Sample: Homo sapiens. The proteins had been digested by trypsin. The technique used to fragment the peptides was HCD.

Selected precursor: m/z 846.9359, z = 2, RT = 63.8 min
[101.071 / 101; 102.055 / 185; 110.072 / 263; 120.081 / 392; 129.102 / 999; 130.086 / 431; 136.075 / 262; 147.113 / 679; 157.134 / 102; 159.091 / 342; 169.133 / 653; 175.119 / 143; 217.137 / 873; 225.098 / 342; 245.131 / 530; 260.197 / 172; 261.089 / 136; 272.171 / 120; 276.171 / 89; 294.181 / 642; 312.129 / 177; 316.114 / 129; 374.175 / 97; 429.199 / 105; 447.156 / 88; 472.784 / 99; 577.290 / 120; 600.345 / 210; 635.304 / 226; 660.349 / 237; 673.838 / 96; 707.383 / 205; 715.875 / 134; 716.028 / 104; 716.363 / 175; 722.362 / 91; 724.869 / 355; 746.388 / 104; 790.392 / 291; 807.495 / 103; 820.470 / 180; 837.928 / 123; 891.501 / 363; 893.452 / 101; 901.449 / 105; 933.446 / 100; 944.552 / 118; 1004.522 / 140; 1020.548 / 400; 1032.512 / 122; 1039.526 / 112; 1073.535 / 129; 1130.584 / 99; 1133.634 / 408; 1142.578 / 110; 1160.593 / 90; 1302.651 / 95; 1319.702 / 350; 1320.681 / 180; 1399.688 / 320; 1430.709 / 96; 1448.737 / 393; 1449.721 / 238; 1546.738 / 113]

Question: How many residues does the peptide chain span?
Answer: Length: 14 residues.

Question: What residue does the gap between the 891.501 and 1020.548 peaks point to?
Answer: Measured gap 129.047 versus residue mass 129.043: a match to glutamate (E).

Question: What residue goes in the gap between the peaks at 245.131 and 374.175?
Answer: It works out to 129.044, which fits glutamate (E) (residue mass 129.043).

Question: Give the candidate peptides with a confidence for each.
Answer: LMEGELEALRQEFK [0.99]

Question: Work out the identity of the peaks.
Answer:
* 101.071 = immonium Q
* 102.055 = immonium E
* 120.081 = immonium F
* 129.102 = y1-H2O
* 130.086 = y1-NH3
* 147.113 = y1
* 217.137 = a2
* 245.131 = b2
* 261.089 = int ME
* 294.181 = y2
* 316.114 = int EGE
* 374.175 = b3
* 429.199 = int EGEL
* 447.156 = int MEGE
* 660.349 = y11²⁺
* 707.383 = y5
* 715.875 = y12-H2O²⁺
* 716.363 = y12-NH3²⁺
* 724.869 = y12²⁺
* 790.392 = y13²⁺
* 820.470 = y6
* 837.928 = prec-H2O²⁺
* 891.501 = y7
* 1020.548 = y8
* 1133.634 = y9
* 1142.578 = b10
* 1319.702 = y11
* 1399.688 = b12
* 1448.737 = y12
Further peaks fit a co-eluting peptide: FKEREENVKADVFHAYLSLLK/3 at m/z 846.12, with y2 260.197, b2 276.171, y7 807.495, b7 933.446, y8 944.552, b8 1032.512